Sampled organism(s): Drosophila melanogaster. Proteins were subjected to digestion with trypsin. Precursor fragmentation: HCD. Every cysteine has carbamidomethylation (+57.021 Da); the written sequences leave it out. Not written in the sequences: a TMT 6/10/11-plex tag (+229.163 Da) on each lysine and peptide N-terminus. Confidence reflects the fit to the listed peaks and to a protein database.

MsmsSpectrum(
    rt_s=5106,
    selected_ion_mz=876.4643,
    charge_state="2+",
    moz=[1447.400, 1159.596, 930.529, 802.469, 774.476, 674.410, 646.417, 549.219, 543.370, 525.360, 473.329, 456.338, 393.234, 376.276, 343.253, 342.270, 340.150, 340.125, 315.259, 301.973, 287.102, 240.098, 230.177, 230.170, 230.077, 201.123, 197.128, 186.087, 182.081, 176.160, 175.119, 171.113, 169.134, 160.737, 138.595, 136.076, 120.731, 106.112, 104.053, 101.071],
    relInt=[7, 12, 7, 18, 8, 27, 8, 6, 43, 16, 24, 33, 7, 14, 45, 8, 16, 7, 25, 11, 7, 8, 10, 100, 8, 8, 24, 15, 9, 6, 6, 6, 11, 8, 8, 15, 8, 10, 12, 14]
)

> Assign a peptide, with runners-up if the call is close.
IISMQQGGDLGQIY
Certainty: 99%

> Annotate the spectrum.
101.071 -> immonium Q | 104.053 -> immonium M | 136.076 -> immonium Y | 171.113 -> internal-LG | 182.081 -> y1 | 186.087 -> internal-QG | 201.123 -> internal-IS | 230.077 -> internal-GGD | 230.170 -> cleaved tag | 315.259 -> a1 | 343.253 -> b1 | 456.338 -> b2 | 525.360 -> b3-H2O | 543.370 -> b3 | 646.417 -> a4 | 674.410 -> b4 | 774.476 -> a5 | 802.469 -> b5 | 930.529 -> b6 | 1159.596 -> b9